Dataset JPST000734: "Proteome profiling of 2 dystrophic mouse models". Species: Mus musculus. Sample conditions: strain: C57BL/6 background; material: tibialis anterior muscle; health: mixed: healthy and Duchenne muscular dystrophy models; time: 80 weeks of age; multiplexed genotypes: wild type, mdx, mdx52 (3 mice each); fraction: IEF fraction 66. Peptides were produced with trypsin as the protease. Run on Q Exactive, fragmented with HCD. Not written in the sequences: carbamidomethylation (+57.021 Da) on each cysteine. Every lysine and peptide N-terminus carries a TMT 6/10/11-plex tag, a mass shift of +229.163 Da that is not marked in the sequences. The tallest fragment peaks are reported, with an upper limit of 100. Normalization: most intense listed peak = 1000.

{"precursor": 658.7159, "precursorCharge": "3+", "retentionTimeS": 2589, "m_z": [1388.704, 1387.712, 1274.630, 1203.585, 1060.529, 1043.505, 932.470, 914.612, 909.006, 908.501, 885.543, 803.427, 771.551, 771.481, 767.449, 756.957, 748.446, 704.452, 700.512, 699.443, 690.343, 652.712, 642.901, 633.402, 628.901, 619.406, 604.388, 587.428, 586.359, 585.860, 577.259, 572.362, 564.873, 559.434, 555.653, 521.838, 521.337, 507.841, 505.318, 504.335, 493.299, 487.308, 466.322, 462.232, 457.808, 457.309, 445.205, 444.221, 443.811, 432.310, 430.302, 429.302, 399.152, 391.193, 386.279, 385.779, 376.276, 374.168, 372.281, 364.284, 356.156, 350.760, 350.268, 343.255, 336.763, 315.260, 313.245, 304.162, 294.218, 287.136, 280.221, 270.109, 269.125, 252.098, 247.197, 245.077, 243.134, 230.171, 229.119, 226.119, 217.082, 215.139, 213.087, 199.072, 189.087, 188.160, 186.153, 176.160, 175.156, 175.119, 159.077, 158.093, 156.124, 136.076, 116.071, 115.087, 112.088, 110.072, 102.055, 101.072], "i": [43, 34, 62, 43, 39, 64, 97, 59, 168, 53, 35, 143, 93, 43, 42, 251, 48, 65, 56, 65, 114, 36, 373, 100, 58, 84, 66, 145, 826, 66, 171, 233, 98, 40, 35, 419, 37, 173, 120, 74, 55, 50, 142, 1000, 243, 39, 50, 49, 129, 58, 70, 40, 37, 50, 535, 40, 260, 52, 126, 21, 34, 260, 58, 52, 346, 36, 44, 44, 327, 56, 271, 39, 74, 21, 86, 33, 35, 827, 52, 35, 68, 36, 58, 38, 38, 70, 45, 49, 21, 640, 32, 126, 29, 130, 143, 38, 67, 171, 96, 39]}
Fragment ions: 175.119 y1 +R, 304.162 y2 +E, 391.193 y3 +S, 462.232 y4 +A, 577.259 y5 +D, 690.343 y6 +L, 803.427 y7 +L, 932.470 y8 +E, 1060.529 y9 +Q, 1203.585 y10 +E[Methyl], 1274.630 y11 +A, 1387.712 y12 +I, 587.428 b1 +K, 294.218 b1²⁺, 700.512 b2 +I, 350.760 b2²⁺, 771.551 b3 +A, 386.279 b3²⁺, 914.612 b4 +E[Methyl], 457.808 b4²⁺, 521.838 b5²⁺ +Q, 586.359 b6²⁺ +E, 642.901 b7²⁺ +L, 699.443 b8²⁺ +L, 756.957 b9²⁺ +D, 158.093 y1-NH3, 287.136 y2-NH3, 374.168 y3-NH3, 444.221 y4-H2O, 445.205 y4-NH3, 1043.505 y9-NH3, 748.446 b9-NH3²⁺, 559.434 a1, 652.712 p-H2O³⁺, 159.077 internal AS, 189.087 internal SE-CO, 199.072 internal SE-H2O, 215.139 internal EL-CO, 217.082 internal SE, 229.119 internal LD, 243.134 internal EL, 101.072 Imm-Q, 102.055 Imm-E, 112.088 Imm-R-NH3, 230.171 intact tag, 1388.704 y12 iso1
Candidates, best first:
#1 KIAE[Methyl]QELLDASER - 90%
Modifications: methylation on E4
Elemental formula: C80[13C]8H150N20[15N]2O28
Calculated mass: 1973.1199 Da
Precursor error: +3.0 ppm
Matched intensity: 64%
Cleavages seen: 12 of 12
Order not fixed by the main ion series: none